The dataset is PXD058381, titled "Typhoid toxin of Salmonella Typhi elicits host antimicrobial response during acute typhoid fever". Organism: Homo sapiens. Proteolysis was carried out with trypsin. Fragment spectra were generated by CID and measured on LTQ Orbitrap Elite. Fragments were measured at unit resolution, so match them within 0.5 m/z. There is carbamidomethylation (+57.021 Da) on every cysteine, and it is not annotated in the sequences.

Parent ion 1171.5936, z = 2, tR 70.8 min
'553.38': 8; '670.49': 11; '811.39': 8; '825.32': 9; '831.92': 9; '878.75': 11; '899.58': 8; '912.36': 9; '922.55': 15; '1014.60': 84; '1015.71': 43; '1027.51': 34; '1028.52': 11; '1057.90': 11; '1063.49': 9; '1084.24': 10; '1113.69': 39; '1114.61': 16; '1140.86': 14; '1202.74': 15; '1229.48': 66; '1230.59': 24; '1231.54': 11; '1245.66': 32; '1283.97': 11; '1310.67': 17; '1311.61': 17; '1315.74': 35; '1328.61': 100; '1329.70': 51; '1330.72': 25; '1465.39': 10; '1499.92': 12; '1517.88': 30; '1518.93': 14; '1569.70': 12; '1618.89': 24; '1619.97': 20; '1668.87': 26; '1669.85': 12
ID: [Formyl]-VTTVASHTSDSDVPSGVTEVVVK (confidence 75%); alternatively none of these (confidence 25%)
Explained peaks:
ion	m/z
y10	1014.60
y11 +V	1113.69
y13 +SD	1315.74
y15 +SD	1517.88
y16 +T	1618.89
y17++ +H	878.75
y21++	1057.90
b8	825.32
b9 +S	912.36
b10 +D	1027.51
b12 +SD	1229.48
b13 +V	1328.61
b16 +PSG	1569.70
b17 +V	1668.87
y9-H2O	899.58
b13-H2O	1310.67
y10 13C	1015.71
b10 13C	1028.52
b12 13C	1230.59
b13-H2O 13C	1311.61
b13 13C	1329.70
y15 13C	1518.93
y16 13C	1619.97
b17 13C	1669.85